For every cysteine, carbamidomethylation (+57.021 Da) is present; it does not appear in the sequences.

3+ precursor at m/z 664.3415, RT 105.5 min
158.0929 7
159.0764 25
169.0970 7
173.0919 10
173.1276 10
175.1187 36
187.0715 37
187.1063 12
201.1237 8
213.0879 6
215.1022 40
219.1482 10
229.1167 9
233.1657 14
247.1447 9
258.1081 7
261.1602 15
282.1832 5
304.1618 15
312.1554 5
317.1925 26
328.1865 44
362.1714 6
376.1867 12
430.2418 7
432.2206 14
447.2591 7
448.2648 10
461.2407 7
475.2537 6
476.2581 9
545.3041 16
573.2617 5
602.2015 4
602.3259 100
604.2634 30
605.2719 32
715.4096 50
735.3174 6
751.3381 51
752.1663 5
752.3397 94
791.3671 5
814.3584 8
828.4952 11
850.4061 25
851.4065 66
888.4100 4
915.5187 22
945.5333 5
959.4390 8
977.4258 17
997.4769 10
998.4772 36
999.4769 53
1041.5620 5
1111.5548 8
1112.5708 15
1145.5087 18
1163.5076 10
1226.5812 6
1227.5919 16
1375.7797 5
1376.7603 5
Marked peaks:
ion	m/z
y1 +R	175.1187
y3 +AA	317.1925
y4 +D	432.2206
y5 +L	545.3041
y6 +G	602.3259
y7 +L	715.4096
y8 +L	828.4952
y9 +S	915.5187
b2 +DA	187.0715
b3 +A	258.1081
b8	814.3584
b9 +Y	977.4258
y1-NH3	158.0929
b11-H2O	1145.5087
b11-H2O++	573.2617
a2	159.0764
int PTY	362.1714
int PTYV	461.2407
Candidates: {"DAAN[Deamidated]DKPTYVSLLGLDAAR": "fairly confident"}
Modifications: deamidation on N4; Molecular formula: C86H139N23O31; Theoretical neutral mass: 1990.0007 Da; Precursor mass error: +1.0 ppm; Bond coverage: 12 of 18; Organism: Cupriavidus metallidurans; Order not fixed by the main ion series: D1-A2, N4-T8

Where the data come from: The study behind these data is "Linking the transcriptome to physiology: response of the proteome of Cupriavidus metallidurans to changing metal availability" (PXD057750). organism=Cupriavidus metallidurans CH34. Sample details: medium: Tris-buffered mineral salt medium with sodium gluconate. The proteins underwent trypsin digestion. The instrument in this experiment was Orbitrap Exploris 480; ions were fragmented by HCD.